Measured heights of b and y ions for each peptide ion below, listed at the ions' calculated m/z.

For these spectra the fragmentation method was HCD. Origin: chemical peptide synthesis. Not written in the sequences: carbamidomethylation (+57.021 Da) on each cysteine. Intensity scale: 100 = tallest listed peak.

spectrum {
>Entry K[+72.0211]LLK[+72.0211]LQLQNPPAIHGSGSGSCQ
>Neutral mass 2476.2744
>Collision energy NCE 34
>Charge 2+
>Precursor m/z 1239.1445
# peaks
• 314.21, 100 (b2)
• 427.29, 87 (b3)
• 627.41, 30 (b4)
• 740.49, 10 (b5)
}

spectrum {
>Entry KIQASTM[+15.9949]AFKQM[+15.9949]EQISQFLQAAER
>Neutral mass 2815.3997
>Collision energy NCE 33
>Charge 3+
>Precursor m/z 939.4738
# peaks
• 175.12, 68 (y1)
• 304.16, 12 (y2)
• 375.20, 16 (y3)
• 446.24, 31 (y4)
• 525.27, 4 (y9^2)
• 574.29, 24 (y5)
• 687.38, 30 (y6)
• 834.45, 40 (y7)
• 962.51, 28 (y8)
• 1049.54, 100 (y9)
• 1162.62, 35 (y10)
• 1290.68, 17 (y11)
• 1419.72, 16 (y12)
• 1694.82, 7 (y14)
}

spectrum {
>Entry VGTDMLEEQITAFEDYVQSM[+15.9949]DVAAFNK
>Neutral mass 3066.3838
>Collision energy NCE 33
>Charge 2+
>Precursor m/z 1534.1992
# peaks
• 147.11, 16 (y1)
• 157.10, 8 (b2)
• 258.14, 7 (b3)
• 261.16, 76 (y2)
• 373.17, 39 (b4)
• 408.22, 64 (y3)
• 479.26, 81 (y4)
• 504.21, 33 (b5)
• 550.30, 100 (y5)
• 617.30, 24 (b6)
• 649.37, 55 (y6)
• 746.34, 24 (b7)
• 764.39, 36 (y7)
• 875.38, 27 (b8)
• 911.43, 17 (y8)
• 998.46, 34 (y9)
• 1003.44, 42 (b9)
• 1116.52, 16 (b10)
• 1126.52, 20 (y10)
• 1217.57, 3 (b11)
• 1225.59, 9 (y11)
• 1288.61, 4 (b12)
• 1388.65, 13 (y12)
• 1503.68, 8 (y13)
• 1632.72, 6 (y14)
• 1779.79, 9 (y15)
• 1850.83, 5 (y16)
• 1951.87, 6 (y17)
}

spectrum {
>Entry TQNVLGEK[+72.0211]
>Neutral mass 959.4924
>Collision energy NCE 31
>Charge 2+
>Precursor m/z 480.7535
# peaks
• 230.11, 75 (b2)
• 344.16, 21 (b3)
• 348.18, 10 (y2)
• 405.20, 56 (y3)
• 430.23, 2 (y7^2)
• 443.22, 9 (b4)
• 518.28, 51 (y4)
• 556.31, 1 (b5)
• 617.35, 23 (y5)
• 731.39, 100 (y6)
• 742.37, 3 (b7)
• 859.45, 4 (y7)
}

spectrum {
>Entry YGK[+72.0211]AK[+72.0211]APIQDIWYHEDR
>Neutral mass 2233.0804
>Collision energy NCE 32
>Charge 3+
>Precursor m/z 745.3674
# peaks
• 175.12, 31 (y1)
• 211.11, 3 (b3^2)
• 221.09, 8 (b2)
• 278.63, 4 (y4^2)
• 290.15, 26 (y2)
• 346.68, 2 (b5^2)
• 360.16, 3 (y5^2)
• 382.20, 1 (b6^2)
• 419.19, 15 (y3)
• 421.21, 100 (b3)
• 430.73, 10 (b7^2)
• 453.20, 15 (y6^2)
• 492.25, 32 (b4)
• 509.74, 8 (y7^2)
• 551.30, 1 (b9^2)
• 556.25, 69 (y4)
• 567.25, 3 (y8^2)
• 631.28, 8 (y9^2)
• 687.83, 5 (y10^2)
• 692.36, 13 (b5)
• 719.31, 52 (y5)
• 736.35, 82 (y11^2)
• 763.40, 28 (b6)
• 771.87, 41 (y12^2)
• 860.45, 3 (b7)
• 871.93, 8 (y13^2)
• 905.39, 71 (y6)
• 907.45, 17 (y14^2)
• 908.46, 3 (b14^2)
• 973.54, 4 (b8)
• 1007.51, 6 (y15^2)
• 1018.47, 19 (y7)
• 1030.49, 1 (b16^2)
• 1036.02, 1 (y16^2)
• 1101.59, 1 (b9)
• 1133.50, 30 (y8)
• 1216.62, 2 (b10)
• 1261.56, 42 (y9)
• 1329.70, 2 (b11)
• 1374.64, 14 (y10)
• 1471.70, 46 (y11)
• 1542.73, 3 (y12)
• 1815.91, 1 (b14)
}

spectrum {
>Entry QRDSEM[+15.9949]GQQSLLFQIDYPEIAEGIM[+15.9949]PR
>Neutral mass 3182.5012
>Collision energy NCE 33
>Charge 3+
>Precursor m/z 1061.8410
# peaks
• 175.12, 81 (y1)
• 272.17, 16 (y2)
• 789.39, 22 (y7)
• 902.48, 21 (y8)
• 948.38, 17 (b8)
• 1031.52, 17 (y9)
• 1128.57, 100 (y10)
• 1276.56, 16 (b11)
• 1291.64, 17 (y11)
• 1389.64, 18 (b12)
• 1406.66, 39 (y12)
}

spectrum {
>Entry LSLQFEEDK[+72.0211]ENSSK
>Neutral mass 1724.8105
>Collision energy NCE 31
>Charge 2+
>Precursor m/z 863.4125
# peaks
• 147.11, 66 (y1)
• 201.12, 55 (b2)
• 234.14, 30 (y2)
• 314.21, 16 (b3)
• 321.18, 18 (y3)
• 435.22, 30 (y4)
• 440.21, 5 (y7^2)
• 442.27, 14 (b4)
• 564.26, 36 (y5)
• 589.33, 13 (b5)
• 642.78, 7 (y10^2)
• 646.31, 1 (b10^2)
• 703.33, 1 (b11^2)
• 706.81, 5 (y11^2)
• 718.38, 7 (b6)
• 764.38, 33 (y6)
• 847.42, 36 (b7)
• 879.41, 26 (y7)
• 962.45, 7 (b8)
• 1008.45, 53 (y8)
• 1137.49, 79 (y9)
• 1162.56, 3 (b9)
• 1284.56, 100 (y10)
• 1291.61, 3 (b10)
• 1412.62, 12 (y11)
• 1492.68, 2 (b12)
• 1525.70, 4 (y12)
• 1579.71, 1 (b13)
}

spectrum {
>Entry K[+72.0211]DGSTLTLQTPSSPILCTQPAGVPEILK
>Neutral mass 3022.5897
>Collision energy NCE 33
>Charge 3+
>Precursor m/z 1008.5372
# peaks
• 147.11, 16 (y1)
• 187.14, 6 (y3^2)
• 260.20, 9 (y2)
• 300.19, 7 (y5^2)
• 316.15, 7 (b2)
• 373.17, 12 (b3)
• 373.28, 8 (y3)
• 460.20, 8 (b4)
• 462.28, 6 (y9^2)
• 599.38, 80 (y5)
• 755.47, 18 (y7)
• 775.38, 10 (b7)
• 826.50, 8 (y8)
• 923.56, 100 (y9)
• 1051.03, 20 (b19^2)
• 1117.57, 16 (b10)
• 1163.58, 42 (b22^2)
• 1388.69, 12 (b13)
}

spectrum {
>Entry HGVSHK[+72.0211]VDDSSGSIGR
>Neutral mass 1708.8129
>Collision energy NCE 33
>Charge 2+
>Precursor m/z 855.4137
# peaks
• 175.12, 14 (y1)
• 195.09, 76 (b2)
• 232.14, 11 (y2)
• 294.16, 57 (b3)
• 345.22, 5 (y3)
• 381.19, 26 (b4)
• 432.26, 3 (y4)
• 489.28, 9 (y5)
• 518.25, 25 (b5)
• 567.76, 2 (b10^2)
• 576.31, 10 (y6)
• 639.79, 2 (b12^2)
• 663.34, 90 (y7)
• 665.32, 20 (y12^2)
• 683.31, 6 (b13^2)
• 708.84, 22 (y13^2)
• 718.36, 36 (b6)
• 739.85, 2 (b14^2)
• 758.37, 18 (y14^2)
• 778.37, 65 (y8)
• 786.88, 75 (y15^2)
• 817.43, 21 (b7)
• 893.40, 68 (y9)
• 932.46, 26 (b8)
• 992.46, 100 (y10)
• 1047.49, 32 (b9)
• 1134.52, 5 (b10)
• 1192.58, 89 (y11)
• 1278.57, 2 (b12)
• 1329.64, 58 (y12)
• 1365.60, 4 (b13)
• 1416.67, 87 (y13)
• 1478.69, 3 (b14)
• 1515.74, 18 (y14)
• 1535.71, 6 (b15)
• 1572.76, 17 (y15)
}

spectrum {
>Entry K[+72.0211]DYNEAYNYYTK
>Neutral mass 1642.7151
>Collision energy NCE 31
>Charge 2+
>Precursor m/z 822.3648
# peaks
• 147.11, 24 (y1)
• 248.16, 31 (y2)
• 316.15, 100 (b2)
• 411.22, 39 (y3)
• 426.20, 2 (y6^2)
• 479.21, 48 (b3)
• 526.24, 2 (y8^2)
• 574.29, 25 (y4)
• 583.26, 1 (y9^2)
• 593.26, 16 (b4)
• 664.79, 1 (y10^2)
• 688.33, 31 (y5)
• 722.30, 12 (b5)
• 722.31, 12 (y11^2)
• 749.31, 1 (b11^2)
• 793.34, 4 (b6)
• 851.39, 33 (y6)
• 922.43, 33 (y7)
• 956.40, 1 (b7)
• 1051.47, 16 (y8)
• 1070.44, 1 (b8)
• 1165.52, 25 (y9)
• 1233.51, 3 (b9)
• 1328.58, 21 (y10)
• 1443.61, 10 (y11)
}

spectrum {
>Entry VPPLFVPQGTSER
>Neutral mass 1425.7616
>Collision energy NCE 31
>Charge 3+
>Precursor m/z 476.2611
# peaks
• 175.12, 86 (y1)
• 197.13, 62 (b2)
• 294.18, 6 (b3)
• 304.16, 11 (y2)
• 387.69, 78 (y7^2)
• 391.19, 25 (y3)
• 407.27, 17 (b4)
• 437.22, 10 (y8^2)
• 549.26, 100 (y5)
• 554.33, 88 (b5)
• 615.83, 7 (y11^2)
• 653.40, 82 (b6)
• 664.35, 7 (y12^2)
• 677.32, 25 (y6)
• 774.37, 92 (y7)
• 1020.51, 6 (y9)
}

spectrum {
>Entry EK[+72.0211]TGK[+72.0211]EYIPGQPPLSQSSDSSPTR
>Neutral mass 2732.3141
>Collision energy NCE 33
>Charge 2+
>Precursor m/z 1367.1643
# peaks
• 175.12, 11 (y1)
• 330.17, 11 (b2)
• 488.24, 20 (b4)
• 547.28, 18 (y5)
• 662.31, 6 (y6)
• 679.83, 8 (y13^2)
• 688.35, 6 (b5)
• 817.39, 7 (b6)
• 836.37, 5 (y8)
• 980.46, 8 (b7)
• 1051.47, 9 (y10)
• 1093.54, 10 (b8)
• 1358.65, 79 (y13)
• 1640.79, 100 (y16)
• 1753.87, 7 (y17)
}